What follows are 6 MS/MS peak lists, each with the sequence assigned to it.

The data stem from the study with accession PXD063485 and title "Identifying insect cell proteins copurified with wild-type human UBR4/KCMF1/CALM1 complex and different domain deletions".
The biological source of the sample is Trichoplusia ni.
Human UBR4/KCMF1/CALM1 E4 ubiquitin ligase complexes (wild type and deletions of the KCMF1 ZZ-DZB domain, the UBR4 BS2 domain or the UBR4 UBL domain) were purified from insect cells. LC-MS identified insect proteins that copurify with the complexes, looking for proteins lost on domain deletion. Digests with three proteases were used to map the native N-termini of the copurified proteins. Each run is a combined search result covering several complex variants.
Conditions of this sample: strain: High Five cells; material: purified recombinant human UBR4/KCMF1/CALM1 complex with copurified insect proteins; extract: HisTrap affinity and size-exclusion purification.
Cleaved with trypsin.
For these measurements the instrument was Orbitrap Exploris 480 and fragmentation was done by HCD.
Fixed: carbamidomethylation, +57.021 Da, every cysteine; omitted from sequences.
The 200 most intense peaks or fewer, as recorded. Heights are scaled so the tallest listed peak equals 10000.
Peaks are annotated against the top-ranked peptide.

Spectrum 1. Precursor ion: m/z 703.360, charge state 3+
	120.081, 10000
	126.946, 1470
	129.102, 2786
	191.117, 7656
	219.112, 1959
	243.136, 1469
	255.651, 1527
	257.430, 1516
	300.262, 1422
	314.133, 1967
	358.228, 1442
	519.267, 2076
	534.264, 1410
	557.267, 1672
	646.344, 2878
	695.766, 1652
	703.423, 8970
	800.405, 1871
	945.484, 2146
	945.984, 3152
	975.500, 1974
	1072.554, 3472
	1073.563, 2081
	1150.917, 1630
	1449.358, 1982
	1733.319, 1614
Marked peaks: 646.344 [y6], 975.500 [y9 +DTL], 1072.554 [y10 +P], 945.484 [y18++], 219.112 [b2 +AF], 129.102 [y1-H2O], 191.117 [a2], 243.136 [internal LE], 314.133 [internal TPD], 519.267 [internal PINHG], 120.081 [imm(F)], 945.984 [y18++ 13C], 1073.563 [y10 13C]
Putative peptide: AFPINHGPTTPDTLLEDAAK
Match probability: 0.90
Matched intensity: 61%; Protein match: Ubiquitin carboxyl-terminal hydrolase (LOC113497019, A0A7E5VV85); Order not shown by the fragments: A1-F2, P3-T10, D12-L14, L15-K20

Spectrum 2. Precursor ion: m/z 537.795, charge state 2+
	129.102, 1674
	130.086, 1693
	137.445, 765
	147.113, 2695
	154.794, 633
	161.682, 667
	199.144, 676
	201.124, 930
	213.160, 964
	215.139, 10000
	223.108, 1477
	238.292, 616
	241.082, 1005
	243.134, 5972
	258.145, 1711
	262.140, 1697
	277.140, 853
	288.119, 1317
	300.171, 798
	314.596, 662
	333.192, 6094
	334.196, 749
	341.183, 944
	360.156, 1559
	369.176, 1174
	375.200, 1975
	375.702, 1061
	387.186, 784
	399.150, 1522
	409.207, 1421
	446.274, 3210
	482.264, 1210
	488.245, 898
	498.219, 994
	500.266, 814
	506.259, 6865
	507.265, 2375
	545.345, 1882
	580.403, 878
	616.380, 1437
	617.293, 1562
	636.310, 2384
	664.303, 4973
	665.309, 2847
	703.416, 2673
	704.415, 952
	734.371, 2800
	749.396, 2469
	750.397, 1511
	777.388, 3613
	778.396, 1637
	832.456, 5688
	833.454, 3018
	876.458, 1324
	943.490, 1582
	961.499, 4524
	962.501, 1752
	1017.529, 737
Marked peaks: 147.113 [y1 +K], 333.192 [y2 +W], 446.274 [y3 +L], 545.345 [y4 +V], 616.380 [y5 +A], 703.416 [y6 +S], 832.456 [y7 +E], 961.499 [y8 +E], 243.134 [b2 +IE], 129.102 [y1-H2O], 130.086 [y1-NH3], 943.490 [y8-H2O], 215.139 [a2], 213.160 [internal VL], 258.145 [internal SAV], 288.119 [internal ESA], 300.171 [internal LW], 387.186 [internal ESAV], 334.196 [y2 13C], 704.415 [y6 13C], 833.454 [y7 13C], 962.501 [y8 13C]
Putative peptide: IEESAVLWK
Match probability: 0.99
Matched intensity: 51%; Protein match: Zinc finger protein 809-like (LOC113505208, A0A7E5WTM2); Order not shown by the fragments: none

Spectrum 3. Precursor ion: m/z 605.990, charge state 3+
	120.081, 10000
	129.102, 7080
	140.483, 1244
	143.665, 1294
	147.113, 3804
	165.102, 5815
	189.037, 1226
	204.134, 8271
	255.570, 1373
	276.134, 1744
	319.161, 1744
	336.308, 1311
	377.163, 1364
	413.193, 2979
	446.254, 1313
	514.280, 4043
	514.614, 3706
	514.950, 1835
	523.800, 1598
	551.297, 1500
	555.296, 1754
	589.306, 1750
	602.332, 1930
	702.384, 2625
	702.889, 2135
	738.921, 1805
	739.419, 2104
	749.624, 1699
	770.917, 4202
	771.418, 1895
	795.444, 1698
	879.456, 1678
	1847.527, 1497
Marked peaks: 147.113 [y1 +K], 204.134 [y2 +G], 319.161 [y3 +D], 589.306 [y10++], 702.384 [y12++ +IL], 770.917 [y13++ +H], 514.280 [y13+++], 276.134 [b2 +FQ], 413.193 [b3 +H], 129.102 [y1-H2O], 738.921 [y13-CH4SO++], 120.081 [imm(F)], 514.614 [y13+++ 13C], 514.950 [y13+++ 13C2], 702.889 [y12++ 13C], 739.419 [y13-CH4SO++ 13C], 771.418 [y13++ 13C]
Putative peptide: FQHILRIM(+15.99)NTNIDGK
Match probability: 0.90
Matched intensity: 69%; Protein match: Small ribosomal subunit protein uS13 (LOC113493481, A0A2H4WW82); Order not shown by the fragments: F1-Q2, R6-I12

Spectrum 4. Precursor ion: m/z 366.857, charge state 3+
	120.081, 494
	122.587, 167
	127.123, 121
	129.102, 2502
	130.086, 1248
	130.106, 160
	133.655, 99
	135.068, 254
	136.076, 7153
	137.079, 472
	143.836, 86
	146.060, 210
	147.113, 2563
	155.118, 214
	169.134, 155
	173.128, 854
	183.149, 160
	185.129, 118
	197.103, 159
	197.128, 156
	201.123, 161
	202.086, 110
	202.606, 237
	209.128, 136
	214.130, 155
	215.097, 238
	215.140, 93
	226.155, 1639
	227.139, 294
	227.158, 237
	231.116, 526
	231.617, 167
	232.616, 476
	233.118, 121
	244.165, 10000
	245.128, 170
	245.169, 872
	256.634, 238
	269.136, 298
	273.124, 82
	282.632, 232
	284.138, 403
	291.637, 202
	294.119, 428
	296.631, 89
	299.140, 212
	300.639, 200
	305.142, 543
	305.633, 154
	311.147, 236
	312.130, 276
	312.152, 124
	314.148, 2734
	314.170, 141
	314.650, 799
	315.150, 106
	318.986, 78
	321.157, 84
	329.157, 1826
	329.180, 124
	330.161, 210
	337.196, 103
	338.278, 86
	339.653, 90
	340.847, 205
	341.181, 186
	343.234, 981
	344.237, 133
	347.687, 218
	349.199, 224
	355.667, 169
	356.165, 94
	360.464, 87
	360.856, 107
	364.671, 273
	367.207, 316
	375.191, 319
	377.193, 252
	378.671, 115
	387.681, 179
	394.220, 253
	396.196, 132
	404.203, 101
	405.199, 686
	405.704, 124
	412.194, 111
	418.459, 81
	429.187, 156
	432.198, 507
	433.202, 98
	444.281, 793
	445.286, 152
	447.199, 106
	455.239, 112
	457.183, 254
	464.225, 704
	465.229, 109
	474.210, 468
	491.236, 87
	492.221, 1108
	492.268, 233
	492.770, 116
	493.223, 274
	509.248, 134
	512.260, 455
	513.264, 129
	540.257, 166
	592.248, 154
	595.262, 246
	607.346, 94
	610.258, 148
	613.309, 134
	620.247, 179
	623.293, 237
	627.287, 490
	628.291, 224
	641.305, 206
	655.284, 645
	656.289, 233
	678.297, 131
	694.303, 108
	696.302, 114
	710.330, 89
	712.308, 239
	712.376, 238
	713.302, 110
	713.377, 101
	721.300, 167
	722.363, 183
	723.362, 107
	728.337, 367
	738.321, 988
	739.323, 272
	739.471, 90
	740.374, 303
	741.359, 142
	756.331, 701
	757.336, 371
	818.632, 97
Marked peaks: 147.113 [y1 +K], 244.165 [y2 +P], 122.587 [y2++], 343.234 [y3 +V], 444.281 [y4 +T], 607.346 [y5 +Y], 492.268 [y8++ +GRY], 329.157 [b3 +DGR], 492.221 [b4 +Y], 655.284 [b5 +Y], 756.331 [b6 +T], 378.671 [b6++], 129.102 [y1-H2O], 130.086 [y1-NH3], 226.155 [y2-H2O], 227.139 [y2-NH3], 214.130 [y4-NH3++], 377.193 [y6-NH3++], 311.147 [b3-H2O], 312.130 [b3-NH3], 474.210 [b4-H2O], 738.321 [b6-H2O], 464.225 [a4], 627.287 [a5], 728.337 [a6], 360.856 [precursor-H2O+++], 169.134 [internal VP-CO], 173.128 [internal TV-CO], 197.128 [internal VP], 201.123 [internal TV], 540.257 [internal GRYY], 136.076 [imm(Y)], 130.106 [y1-H2O 13C], 137.079 [imm(Y) 13C], 227.158 [y2-H2O 13C], 245.169 [y2 13C], 330.161 [b3 13C], 344.237 [y3 13C], 445.286 [y4 13C], 465.229 [a4 13C], 492.770 [y8++ 13C], 493.223 [b4 13C], 628.291 [a5 13C], 656.289 [b5 13C], 739.323 [b6-H2O 13C], 757.336 [b6 13C]
Putative peptide: DGRYYTVPK
Match probability: 0.99
Matched intensity: 66%; Protein match: AT-rich interactive domain-containing protein 4A isoform X2 (LOC113504862, A0A7E5WQX1); Order not shown by the fragments: G2-R3

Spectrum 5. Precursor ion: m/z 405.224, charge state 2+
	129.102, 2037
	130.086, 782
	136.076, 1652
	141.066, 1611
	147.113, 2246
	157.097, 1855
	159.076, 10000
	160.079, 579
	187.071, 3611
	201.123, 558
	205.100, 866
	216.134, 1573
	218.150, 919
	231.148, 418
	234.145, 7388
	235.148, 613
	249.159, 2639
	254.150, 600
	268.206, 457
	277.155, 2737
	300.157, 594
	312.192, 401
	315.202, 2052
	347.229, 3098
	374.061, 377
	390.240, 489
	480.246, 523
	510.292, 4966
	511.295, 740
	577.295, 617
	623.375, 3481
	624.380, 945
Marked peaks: 147.113 [y1 +K], 234.145 [y2 +S], 347.229 [y3 +I], 510.292 [y4 +Y], 623.375 [y5 +L], 312.192 [y5++], 187.071 [b2 +DA], 300.157 [b3 +L], 129.102 [y1-H2O], 130.086 [y1-NH3], 216.134 [y2-H2O], 159.076 [a2], 201.123 [internal IS], 249.159 [internal LY-CO], 277.155 [internal LY], 390.240 [internal LYI], 136.076 [imm(Y)], 160.079 [a2 13C], 235.148 [y2 13C], 511.295 [y4 13C], 624.380 [y5 13C]
Putative peptide: DALYISK
Match probability: 0.99
Matched intensity: 83%; Order not shown by the fragments: D1-A2

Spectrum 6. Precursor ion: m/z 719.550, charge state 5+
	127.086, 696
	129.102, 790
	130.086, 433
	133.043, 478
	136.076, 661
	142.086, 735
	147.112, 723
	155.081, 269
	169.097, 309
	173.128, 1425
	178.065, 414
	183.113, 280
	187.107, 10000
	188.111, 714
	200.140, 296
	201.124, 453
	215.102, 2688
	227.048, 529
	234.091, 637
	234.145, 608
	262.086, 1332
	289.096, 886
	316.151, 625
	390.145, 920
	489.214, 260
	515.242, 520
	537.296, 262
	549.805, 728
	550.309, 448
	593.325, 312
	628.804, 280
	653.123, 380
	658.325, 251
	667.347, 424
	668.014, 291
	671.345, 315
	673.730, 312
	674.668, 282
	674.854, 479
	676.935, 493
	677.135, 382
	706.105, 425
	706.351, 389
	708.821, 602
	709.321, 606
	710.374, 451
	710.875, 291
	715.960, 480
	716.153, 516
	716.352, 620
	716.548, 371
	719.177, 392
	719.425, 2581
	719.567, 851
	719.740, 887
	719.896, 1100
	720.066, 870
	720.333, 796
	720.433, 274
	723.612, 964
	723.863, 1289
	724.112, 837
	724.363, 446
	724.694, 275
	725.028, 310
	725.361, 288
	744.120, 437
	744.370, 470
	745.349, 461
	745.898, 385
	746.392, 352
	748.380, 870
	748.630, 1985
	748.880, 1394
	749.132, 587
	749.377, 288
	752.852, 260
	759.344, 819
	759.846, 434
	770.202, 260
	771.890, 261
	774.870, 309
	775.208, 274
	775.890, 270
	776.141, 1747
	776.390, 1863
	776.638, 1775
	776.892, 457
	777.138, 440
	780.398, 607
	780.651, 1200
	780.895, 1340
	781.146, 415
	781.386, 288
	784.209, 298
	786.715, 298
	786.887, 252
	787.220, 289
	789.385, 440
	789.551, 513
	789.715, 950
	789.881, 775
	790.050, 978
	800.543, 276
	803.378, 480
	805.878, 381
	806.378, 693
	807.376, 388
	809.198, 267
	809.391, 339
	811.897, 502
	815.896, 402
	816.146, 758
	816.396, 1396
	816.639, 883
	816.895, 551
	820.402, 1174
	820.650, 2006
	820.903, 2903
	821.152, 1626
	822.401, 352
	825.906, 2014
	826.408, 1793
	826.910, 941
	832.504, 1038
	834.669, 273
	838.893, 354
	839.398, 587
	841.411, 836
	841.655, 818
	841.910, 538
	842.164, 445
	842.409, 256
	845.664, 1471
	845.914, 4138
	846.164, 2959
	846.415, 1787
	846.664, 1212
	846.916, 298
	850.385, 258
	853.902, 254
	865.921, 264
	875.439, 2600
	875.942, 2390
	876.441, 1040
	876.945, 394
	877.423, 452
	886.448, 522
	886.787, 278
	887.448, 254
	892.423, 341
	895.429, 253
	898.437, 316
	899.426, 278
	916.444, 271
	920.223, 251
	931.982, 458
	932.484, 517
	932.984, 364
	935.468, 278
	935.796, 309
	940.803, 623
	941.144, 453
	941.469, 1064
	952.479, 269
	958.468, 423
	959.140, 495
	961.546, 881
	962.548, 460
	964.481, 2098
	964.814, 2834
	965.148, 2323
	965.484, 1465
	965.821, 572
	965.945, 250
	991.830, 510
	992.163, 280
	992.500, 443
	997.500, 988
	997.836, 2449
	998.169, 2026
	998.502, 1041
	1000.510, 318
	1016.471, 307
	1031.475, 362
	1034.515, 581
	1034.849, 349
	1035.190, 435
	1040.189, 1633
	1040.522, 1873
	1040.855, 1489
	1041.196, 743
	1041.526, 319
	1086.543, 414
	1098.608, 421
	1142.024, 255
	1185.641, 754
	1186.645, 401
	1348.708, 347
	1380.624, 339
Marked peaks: 147.112 [y1 +K], 832.504 [y7], 961.546 [y8 +E], 1098.608 [y9 +H], 549.805 [y9++], 1185.641 [y10 +S], 593.325 [y10++], 1348.708 [y11 +Y], 674.854 [y11++], 710.374 [y12++ +A], 745.898 [y13++ +A], 825.906 [y14++ +C], 875.439 [y15++ +V], 931.982 [y16++ +I], 1000.510 [y17++ +H], 667.347 [y17+++], 1086.543 [y19++ +GD], 886.448 [y23+++], 940.803 [y24+++ +Y], 964.481 [y25+++ +A], 997.500 [y26+++ +V], 1040.189 [y27+++ +Q], 215.102 [b2 +DV], 316.151 [b3 +T], 129.102 [y1-H2O], 130.086 [y1-NH3], 187.107 [a2], 716.153 [precursor-NH3^5], 390.145 [internal TCQ], 489.214 [internal VTCQ], 133.043 [imm(C(cam))], 136.076 [imm(Y)], 188.111 [a2 13C], 550.309 [y9++ 13C], 710.875 [y12++ 13C], 716.352 [precursor-NH3^5 13C], 716.548 [precursor-NH3^5 13C2], 826.408 [y14++ 13C], 826.910 [y14++ 13C2], 875.942 [y15++ 13C], 876.441 [y15++ 13C2], 876.945 [y15++ 13C3], 886.787 [y23+++ 13C], 932.484 [y16++ 13C], 932.984 [y16++ 13C2], 941.144 [y24+++ 13C], 962.548 [y8 13C], 964.814 [y25+++ 13C], 965.148 [y25+++ 13C2], 965.484 [y25+++ 13C3], 997.836 [y26+++ 13C], 998.169 [y26+++ 13C2], 998.502 [y26+++ 13C3], 1040.522 [y27+++ 13C], 1040.855 [y27+++ 13C2], 1041.196 [y27+++ 13C3], 1186.645 [y10 13C]
Putative peptide: DVTCQVAYSRIEGDHIVCAAYSHELPRYGVK
Match probability: 0.99
Matched intensity: 40%; Protein match: Large ribosomal subunit protein uL18 (LOC113492511, A0A7E5VBX4); Order not shown by the fragments: D1-V2, S9-E12, G13-D14, L25-V30